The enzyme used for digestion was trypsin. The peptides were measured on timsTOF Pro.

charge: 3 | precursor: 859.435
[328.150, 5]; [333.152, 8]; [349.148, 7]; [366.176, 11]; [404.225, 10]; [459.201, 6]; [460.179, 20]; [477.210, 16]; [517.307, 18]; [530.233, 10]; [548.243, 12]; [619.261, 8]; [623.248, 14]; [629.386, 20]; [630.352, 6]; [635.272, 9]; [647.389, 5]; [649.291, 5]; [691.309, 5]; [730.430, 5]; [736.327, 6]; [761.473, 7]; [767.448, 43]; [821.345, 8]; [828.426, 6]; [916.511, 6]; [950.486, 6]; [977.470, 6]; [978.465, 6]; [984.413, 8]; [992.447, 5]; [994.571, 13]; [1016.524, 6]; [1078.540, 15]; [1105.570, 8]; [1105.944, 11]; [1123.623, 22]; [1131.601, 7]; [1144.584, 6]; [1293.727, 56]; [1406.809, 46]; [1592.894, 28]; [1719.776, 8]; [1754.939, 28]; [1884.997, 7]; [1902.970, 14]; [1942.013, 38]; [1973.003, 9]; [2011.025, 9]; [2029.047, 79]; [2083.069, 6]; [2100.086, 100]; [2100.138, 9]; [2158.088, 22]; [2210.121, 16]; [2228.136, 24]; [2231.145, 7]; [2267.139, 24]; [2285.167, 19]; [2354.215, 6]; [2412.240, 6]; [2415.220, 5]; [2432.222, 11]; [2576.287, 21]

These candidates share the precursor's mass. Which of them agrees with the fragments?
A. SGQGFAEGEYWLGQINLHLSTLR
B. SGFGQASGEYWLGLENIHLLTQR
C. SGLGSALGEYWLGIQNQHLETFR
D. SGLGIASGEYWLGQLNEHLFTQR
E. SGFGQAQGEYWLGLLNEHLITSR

B fits best. The b and y ion matches total 5 for A, 21 for B, 1 for C, 2 for D and 8 for E.

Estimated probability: 99%
Annotation: 349.148 -> b4; 404.225 -> y3; 459.201 -> b5-18; 460.179 -> b5-17; 477.210 -> b5; 517.307 -> y4; 530.233 -> b6-18; 548.243 -> b6; 635.272 -> b7; 767.448 -> y6; 821.345 -> b9; 984.413 -> b10; 994.571 -> y8; 1078.540 -> b20-17(2+); 1105.570 -> y19-18(2+); 1123.623 -> y9; 1293.727 -> y11; 1406.809 -> y12; 1592.894 -> y13; 1884.997 -> y15; 1942.013 -> y16; 2011.025 -> y17-18; 2029.047 -> y17; 2083.069 -> y18-17; 2100.086 -> y18; 2210.121 -> y19-18; 2228.136 -> y19; 2267.139 -> y20-18; 2285.167 -> y20; 2415.220 -> y21-17; 2432.222 -> y21; 2576.287 -> precursor